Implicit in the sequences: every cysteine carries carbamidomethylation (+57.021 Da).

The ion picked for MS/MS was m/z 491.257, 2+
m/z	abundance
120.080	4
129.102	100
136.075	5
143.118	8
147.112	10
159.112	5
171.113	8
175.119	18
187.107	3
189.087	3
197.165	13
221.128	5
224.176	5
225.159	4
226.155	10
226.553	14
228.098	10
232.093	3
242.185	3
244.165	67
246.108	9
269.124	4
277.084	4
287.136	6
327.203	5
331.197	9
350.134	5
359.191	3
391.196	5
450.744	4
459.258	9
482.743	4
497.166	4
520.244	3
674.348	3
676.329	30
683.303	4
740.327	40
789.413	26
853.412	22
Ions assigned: 147.11 = y1 | 244.17 = y2 | 391.20 = y3 | 520.24 = y4 | 683.30 = y5 | 740.33 = y6 | 853.41 = y7 | 242.19 = b2 | 129.10 = y1-H2O | 226.16 = y2-H2O | 327.20 = y3-CH4SO | 676.33 = y6-CH4SO | 789.41 = y7-CH4SO | 224.18 = b2-H2O | 225.16 = b2-NH3 | 674.35 = b6-CH4SO | 459.26 = p-CH4SO²⁺ | 482.74 = p-NH3²⁺ | 350.13 = internal GYE | 497.17 = internal GYEM(+15.99) | 136.08 = Y immonium
Peptide matches:
* KLGYEM(+15.99)PK | 99%
Mods: oxidation on M6
Molecular formula: C44H72N10O13S
Calculated mass: 980.5001 Da
Matched intensity: 73%
From protein: Phosphotransacetylase (Ferpe_2063, H9UF16)
Neutral mass: 980.499 Da
Stretches of unproven order: none

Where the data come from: Taxonomy: Fervidobacterium pennivorans DSM 9078. The sample: strain: DSM 9078; genome: CP003260. Digestion enzyme: trypsin. Spectrometer: Orbitrap Exploris 480.